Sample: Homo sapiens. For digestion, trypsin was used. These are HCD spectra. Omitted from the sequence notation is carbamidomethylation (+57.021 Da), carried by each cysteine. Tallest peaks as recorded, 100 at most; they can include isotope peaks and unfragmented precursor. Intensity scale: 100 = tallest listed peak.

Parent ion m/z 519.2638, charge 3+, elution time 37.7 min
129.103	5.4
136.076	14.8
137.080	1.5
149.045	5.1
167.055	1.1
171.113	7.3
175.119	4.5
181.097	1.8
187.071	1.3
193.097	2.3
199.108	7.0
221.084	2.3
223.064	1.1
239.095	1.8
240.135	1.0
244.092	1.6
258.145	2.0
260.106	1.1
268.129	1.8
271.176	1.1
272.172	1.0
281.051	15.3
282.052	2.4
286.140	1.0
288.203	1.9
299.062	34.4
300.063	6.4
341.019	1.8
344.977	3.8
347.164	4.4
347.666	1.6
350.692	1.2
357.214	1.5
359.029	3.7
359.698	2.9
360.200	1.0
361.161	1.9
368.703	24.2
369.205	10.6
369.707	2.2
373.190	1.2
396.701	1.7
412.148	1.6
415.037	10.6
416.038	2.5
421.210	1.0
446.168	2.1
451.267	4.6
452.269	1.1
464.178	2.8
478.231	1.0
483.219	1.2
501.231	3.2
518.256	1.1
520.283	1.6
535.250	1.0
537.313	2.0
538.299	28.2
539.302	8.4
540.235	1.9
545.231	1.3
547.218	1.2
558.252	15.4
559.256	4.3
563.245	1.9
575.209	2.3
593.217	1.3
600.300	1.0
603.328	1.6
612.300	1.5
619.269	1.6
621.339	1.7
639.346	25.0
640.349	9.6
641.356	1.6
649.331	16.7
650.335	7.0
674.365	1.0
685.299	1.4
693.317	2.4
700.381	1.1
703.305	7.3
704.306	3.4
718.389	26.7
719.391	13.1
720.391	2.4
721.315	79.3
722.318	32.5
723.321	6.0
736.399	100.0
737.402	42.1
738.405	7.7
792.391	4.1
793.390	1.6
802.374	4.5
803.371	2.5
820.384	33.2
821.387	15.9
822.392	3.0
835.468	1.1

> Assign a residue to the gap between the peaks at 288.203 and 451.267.
Here the gap is 163.064, a match for tyrosine (Y) with its residue mass of 163.063.

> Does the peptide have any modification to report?
None to report.

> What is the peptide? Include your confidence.
KEGGEGYVPTSYLR (0.99)

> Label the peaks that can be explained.
- y6, 736.399
- b7, 721.315
- y6 isotope, 737.402
- b8, 820.384
- b7 isotope, 722.318
- y4, 538.299
- y6-H2O, 718.389
- y5, 639.346
- y6^2, 368.703
- b8 isotope, 821.387
- b6, 558.252
- immonium Y, 136.076
- y6-H2O isotope, 719.391
- y6^2 isotope, 369.205
- y5 isotope, 640.349
- y4 isotope, 539.302
- y6 2nd isotope, 738.405
- int(PT-CO), 171.113
- b7-H2O, 703.305
- int(PT), 199.108
- b7 2nd isotope, 723.321
- y3, 451.267
- b8-H2O, 802.374
- y1, 175.119
- b6 isotope, 559.256
- a8, 792.391
- b7-H2O isotope, 704.306
- b5, 501.231
- b8 2nd isotope, 822.392
- y6-H2O^2, 359.698
- b8-H2O isotope, 803.371
- y6-H2O 2nd isotope, 720.391
- a7, 693.317
- y6^2 2nd isotope, 369.707
- b2, 258.145
- y2, 288.203
- b7^2, 361.161
- int(PT-H2O), 181.097
- int(PTS-H2O), 268.129
- y5-H2O, 621.339
- y5 2nd isotope, 641.356
- a8 isotope, 793.390
- int(EGG), 244.092
- immonium Y isotope, 137.080
- int(EG), 187.071
- b5-H2O, 483.219
- y3 isotope, 452.269
- y2-NH3, 271.176
- y7, 835.468
- int(PTS), 286.140
- b2-H2O, 240.135
- y6-H2O^2 isotope, 360.200